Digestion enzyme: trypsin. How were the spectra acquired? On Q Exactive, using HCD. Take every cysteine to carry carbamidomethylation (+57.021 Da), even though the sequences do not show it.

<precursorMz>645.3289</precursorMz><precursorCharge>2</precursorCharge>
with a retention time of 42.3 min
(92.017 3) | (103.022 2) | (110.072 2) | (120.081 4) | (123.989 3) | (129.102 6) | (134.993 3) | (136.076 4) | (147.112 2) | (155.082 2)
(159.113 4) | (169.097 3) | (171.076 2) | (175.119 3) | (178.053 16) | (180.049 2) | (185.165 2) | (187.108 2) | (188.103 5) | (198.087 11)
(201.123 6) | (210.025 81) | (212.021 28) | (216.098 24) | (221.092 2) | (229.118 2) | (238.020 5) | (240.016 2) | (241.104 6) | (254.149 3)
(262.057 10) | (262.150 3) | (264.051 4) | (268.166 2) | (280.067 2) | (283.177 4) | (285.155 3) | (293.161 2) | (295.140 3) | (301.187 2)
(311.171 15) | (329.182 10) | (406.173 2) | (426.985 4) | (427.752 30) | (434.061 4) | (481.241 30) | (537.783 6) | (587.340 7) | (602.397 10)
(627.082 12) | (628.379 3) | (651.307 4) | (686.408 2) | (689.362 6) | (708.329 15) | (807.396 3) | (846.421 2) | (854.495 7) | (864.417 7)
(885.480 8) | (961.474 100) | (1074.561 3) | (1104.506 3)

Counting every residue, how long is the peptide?
The peptide is 12 residues long.

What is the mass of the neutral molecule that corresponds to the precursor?
1288.643 Da = 2 × (m/z − 1.00728).

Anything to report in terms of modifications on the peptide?
No reportable modification.

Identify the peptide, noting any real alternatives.
NTLPGVGPYESR
Estimated confidence: firm
Alternative assignments: none

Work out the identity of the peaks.
imm. Y at 136.076; PG internal at 155.082; y1 at 175.119; a2 at 188.103; b2-H2O at 198.087; b2 at 216.098; PGV internal at 254.149; y2 at 262.150; LPG internal at 268.166; a3 at 301.187; b3-H2O at 311.171; b3 at 329.182; y9²⁺ at 481.241; y10²⁺ at 537.783; y5 at 651.307; y6 at 708.329; y7 at 807.396; y8-H2O at 846.421; y8 at 864.417; y9 at 961.474; y10 at 1074.561

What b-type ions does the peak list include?
b2 and b3.

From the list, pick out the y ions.
y1, y2, y5, y6, y7, y8, y9 and y10.

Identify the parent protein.
Zinc finger protein 799 (ZNF799, Q96GE5), residues 95 to 106.